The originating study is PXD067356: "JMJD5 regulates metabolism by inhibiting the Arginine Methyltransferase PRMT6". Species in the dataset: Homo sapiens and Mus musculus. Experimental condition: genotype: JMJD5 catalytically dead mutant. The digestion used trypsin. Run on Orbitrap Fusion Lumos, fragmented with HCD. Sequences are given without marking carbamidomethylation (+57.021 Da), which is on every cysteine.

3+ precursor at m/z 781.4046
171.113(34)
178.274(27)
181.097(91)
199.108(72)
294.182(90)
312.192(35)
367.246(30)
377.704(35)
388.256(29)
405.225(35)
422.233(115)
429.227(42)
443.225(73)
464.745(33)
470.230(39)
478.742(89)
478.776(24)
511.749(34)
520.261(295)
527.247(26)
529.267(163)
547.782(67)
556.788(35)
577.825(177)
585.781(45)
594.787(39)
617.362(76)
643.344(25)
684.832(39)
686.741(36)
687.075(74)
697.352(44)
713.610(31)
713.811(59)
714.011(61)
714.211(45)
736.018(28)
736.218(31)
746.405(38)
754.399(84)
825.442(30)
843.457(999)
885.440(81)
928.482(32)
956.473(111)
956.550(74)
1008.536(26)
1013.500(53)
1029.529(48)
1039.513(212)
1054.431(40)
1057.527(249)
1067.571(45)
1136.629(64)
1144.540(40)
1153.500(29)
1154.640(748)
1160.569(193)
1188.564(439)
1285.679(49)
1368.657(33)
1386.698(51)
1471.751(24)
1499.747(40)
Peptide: PLRWSNMATMPTLPETQAGIK
ID confidence: 99%
Alternatives: none
Modified residues: none
Elemental formula: C103H168N28O30S2
Theoretical neutral mass: 2341.1923 Da
Precursor mass error: -0.1 ppm
Share of listed intensity explained: 85%
Bond coverage: 12 of 20
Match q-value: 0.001
Precursor neutral mass: 2341.192 Da
Order not fixed by the main ion series: P1-R3, W4-N6, P11-T12, T16-Q17, G19-K21
Peak identities: y8 = 843.457, y11 = 1154.640, b10 = 1188.564, b9-H2O^2+ = 520.261, b9 = 1057.527, b9-H2O = 1039.513, a10 = 1160.569, y11^2+ = 577.825, b9^2+ = 529.267, y8^2+ = 422.233, b8 = 956.473, int. PT-H2O = 181.097, int. PTL-H2O = 294.182, b8^2+ = 478.742, b6 = 754.399, b7 = 885.440, y6 = 617.362, y9 = 956.550, b7^2+ = 443.225, int. PT = 199.108, y11-H2O = 1136.629, b18^2+ = 1013.500, y12 = 1285.679, a9 = 1029.529, b10-H2O^2+ = 585.781, b13 = 1499.747, b8-NH3^2+ = 470.230, b10^2+ = 594.787, b12-H2O^2+ = 684.832, y7 = 746.405, b6^2+ = 377.704, int. PTL = 312.192, int. GI = 171.113, b12-H2O = 1368.657, a8 = 928.482, y8-H2O = 825.442, b3 = 367.246, y4 = 388.256, int. PETQA = 527.247, y12^2+ = 643.344, a13 = 1471.751, y9^2+ = 478.776